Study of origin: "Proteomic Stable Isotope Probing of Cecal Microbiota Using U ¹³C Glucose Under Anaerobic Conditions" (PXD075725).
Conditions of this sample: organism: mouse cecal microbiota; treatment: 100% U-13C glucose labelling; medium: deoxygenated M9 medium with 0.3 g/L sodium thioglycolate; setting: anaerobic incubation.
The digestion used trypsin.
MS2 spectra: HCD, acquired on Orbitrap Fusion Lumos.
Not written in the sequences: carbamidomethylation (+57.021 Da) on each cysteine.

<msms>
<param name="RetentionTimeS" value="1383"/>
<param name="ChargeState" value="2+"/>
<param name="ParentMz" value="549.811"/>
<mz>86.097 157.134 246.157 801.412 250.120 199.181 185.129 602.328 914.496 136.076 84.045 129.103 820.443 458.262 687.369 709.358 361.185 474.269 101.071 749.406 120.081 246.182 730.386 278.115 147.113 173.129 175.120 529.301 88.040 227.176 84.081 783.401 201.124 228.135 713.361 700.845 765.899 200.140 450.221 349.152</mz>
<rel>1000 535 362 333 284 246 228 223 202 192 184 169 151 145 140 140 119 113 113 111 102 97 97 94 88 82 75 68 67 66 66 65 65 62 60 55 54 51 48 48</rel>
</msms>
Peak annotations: 147.113 -> y1 +K, 246.182 -> y2 +V, 458.262 -> y4 +PD, 529.301 -> y5 +A, 687.369 -> y7 +GT, 801.412 -> y8 +N, 914.496 -> y9 +L, 185.129 -> b2 +AI, 129.103 -> y1-H2O, 783.401 -> y8-H2O, 157.134 -> a2, 200.140 -> internal-LN-CO, 228.135 -> internal-LN, 84.081 -> immonium K-NH3, 86.097 -> immonium L/I, 88.040 -> immonium D
Best match: AILNGTAPDVK, probability 99%
Monoisotopic mass: 1097.6081 Da | Intensity explained: 52% | Bond coverage: 7 of 10 | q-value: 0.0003 | Measured neutral mass: 1097.607 Da | Order not shown by the fragments: A1-I2, G5-T6, P8-D9
Probably mixed in: IISRDESLQQIDAR [z=3] - 175.120 -> y1, 227.176 -> b2, 246.157 -> y2, 361.185 -> y3, 474.269 -> y4, 602.328 -> y5, 730.386 -> y6